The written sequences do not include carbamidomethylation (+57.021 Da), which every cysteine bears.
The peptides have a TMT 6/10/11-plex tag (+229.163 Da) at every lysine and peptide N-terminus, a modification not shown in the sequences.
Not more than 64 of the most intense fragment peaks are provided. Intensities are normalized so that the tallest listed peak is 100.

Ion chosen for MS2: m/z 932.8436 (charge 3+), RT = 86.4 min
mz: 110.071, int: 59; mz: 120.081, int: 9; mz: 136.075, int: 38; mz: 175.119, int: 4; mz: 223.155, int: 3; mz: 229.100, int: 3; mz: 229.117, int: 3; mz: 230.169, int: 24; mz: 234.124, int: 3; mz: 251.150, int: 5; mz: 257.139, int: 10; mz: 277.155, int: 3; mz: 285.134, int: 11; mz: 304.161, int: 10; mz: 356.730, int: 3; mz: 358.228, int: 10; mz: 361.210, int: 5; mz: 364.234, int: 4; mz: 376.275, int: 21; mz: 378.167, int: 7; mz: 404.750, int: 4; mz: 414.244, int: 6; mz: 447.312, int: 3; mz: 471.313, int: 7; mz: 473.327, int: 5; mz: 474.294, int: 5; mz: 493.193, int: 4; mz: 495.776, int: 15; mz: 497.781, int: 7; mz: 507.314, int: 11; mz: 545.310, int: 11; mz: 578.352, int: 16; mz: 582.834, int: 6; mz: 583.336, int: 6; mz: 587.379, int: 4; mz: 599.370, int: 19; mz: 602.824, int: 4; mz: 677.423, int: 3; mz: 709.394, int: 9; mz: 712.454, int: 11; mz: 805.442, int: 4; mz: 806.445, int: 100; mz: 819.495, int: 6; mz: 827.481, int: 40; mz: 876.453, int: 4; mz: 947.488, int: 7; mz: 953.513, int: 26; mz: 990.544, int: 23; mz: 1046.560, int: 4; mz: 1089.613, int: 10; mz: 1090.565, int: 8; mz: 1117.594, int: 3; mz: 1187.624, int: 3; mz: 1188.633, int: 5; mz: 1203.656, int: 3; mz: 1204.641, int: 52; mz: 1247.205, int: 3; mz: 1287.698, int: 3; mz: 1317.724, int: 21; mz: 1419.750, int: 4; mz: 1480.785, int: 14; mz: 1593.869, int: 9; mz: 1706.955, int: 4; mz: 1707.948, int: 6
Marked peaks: [(376.28, "y1"), (507.31, "y2"), (578.35, "y3"), (709.39, "y4"), (806.45, "y5"), (953.51, "y6"), (1090.57, "y7"), (1203.66, "y8"), (358.23, "b1"), (471.31, "b2"), (599.37, "b3"), (712.45, "b4"), (827.48, "b5"), (990.54, "b6"), (1089.61, "b7"), (1204.64, "b8"), (1317.72, "b9"), (1480.79, "b10"), (1593.87, "b11"), (1706.96, "b12"), (223.16, "int. IH-CO"), (229.10, "int. PM"), (229.12, "int. LD"), (251.15, "int. IH"), (257.14, "int. HF-CO"), (277.16, "int. LY"), (285.13, "int. HF"), (364.23, "int. LIH"), (378.17, "int. DYV"), (493.19, "int. DYVD"), (110.07, "imm H"), (120.08, "imm F"), (136.08, "imm Y"), (230.17, "whole tag"), (1707.95, "b12 isotope")]
Ranking:
1. QLQLDYVDLYLIHFPMAMK: confident
Elemental formula: C126[13C]8H208N26[15N]2O32S2 | Mass error: -2.5 ppm | Intensity explained: 80% | Cleavages seen: 18 of 18 | From protein: Estradiol 17 beta-dehydrogenase 5 (Akr1c6, P70694) | Residues: 105-123 | Observed mass: 2795.509 Da | Order not shown by the fragments: none

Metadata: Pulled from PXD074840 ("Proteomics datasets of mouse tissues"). Source species: Mus musculus. Proteins were subjected to digestion with trypsin. Acquisition: HCD on Orbitrap Exploris 240.